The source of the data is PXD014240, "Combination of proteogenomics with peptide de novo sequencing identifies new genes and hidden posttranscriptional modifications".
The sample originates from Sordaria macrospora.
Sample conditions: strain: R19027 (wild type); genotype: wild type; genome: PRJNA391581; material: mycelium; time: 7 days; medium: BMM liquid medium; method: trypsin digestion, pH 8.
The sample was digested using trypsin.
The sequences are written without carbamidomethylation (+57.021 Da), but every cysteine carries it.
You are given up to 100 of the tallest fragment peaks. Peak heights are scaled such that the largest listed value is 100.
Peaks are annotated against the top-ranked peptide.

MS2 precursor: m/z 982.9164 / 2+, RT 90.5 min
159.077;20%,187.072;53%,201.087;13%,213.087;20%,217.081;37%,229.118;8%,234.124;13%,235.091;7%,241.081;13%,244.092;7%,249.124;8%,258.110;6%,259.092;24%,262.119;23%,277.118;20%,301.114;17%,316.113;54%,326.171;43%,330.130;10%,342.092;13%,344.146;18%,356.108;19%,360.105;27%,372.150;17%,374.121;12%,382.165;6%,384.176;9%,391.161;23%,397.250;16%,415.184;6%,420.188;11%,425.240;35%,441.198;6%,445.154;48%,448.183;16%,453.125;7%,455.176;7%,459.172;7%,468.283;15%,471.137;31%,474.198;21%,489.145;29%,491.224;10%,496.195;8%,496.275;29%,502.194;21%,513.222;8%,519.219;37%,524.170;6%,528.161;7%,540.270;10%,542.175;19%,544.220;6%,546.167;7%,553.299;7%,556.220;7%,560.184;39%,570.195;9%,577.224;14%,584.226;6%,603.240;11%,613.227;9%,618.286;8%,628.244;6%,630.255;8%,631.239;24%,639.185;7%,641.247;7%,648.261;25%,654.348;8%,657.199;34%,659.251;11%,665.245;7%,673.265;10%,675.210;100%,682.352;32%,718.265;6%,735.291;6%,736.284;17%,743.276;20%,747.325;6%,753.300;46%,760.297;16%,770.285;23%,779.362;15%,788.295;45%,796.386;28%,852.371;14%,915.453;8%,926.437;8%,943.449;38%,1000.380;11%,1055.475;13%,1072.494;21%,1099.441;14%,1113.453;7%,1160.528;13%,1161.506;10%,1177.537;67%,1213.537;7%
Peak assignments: 235.091 y2, 382.165 y3, 496.195 y4, 753.300 y7, 852.371 y8, 1177.537 y11, 187.072 b2, 316.113 b3, 445.154 b4, 560.184 b5, 675.210 b6, 788.295 b7, 1000.380 b9, 1113.453 b10, 217.081 y2-H2O, 665.245 y6-NH3, 735.291 y7-H2O, 736.284 y7-NH3, 1160.528 y11-NH3, 542.175 b5-H2O, 657.199 b6-H2O, 770.285 b7-H2O, 159.077 a2, 760.297 a7, 258.110 internal AGE, 301.114 internal GEN, 326.171 internal DIP, 330.130 internal AEE, 342.092 internal EDD-H2O, 344.146 internal DDI, 356.108 internal EED-H2O, 360.105 internal EDD, 372.150 internal AGEN, 374.121 internal EED, 391.161 internal ENF, 425.240 internal PDLV, 441.198 internal DDIP, 448.183 internal GENF, 489.145 internal EEDD, 496.275 internal PDLVA, 553.299 internal PDLVAG
Ranking:
  DAEEDDIPDLVAGENFES - near certain, 99%
Modifications: none; Backbone bonds with an ion: 12 of 17; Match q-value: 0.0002; Source protein: Nascent polypeptide-associated complex subunit beta (SMACR_02877, A0A8S8ZTW5); Organism: Sordaria macrospora; Observed mass: 1963.818 Da; Cleavage: one end was not made by the enzyme; Order taken from the database: D1-A2, P8-D9, A12-E14, E17-S18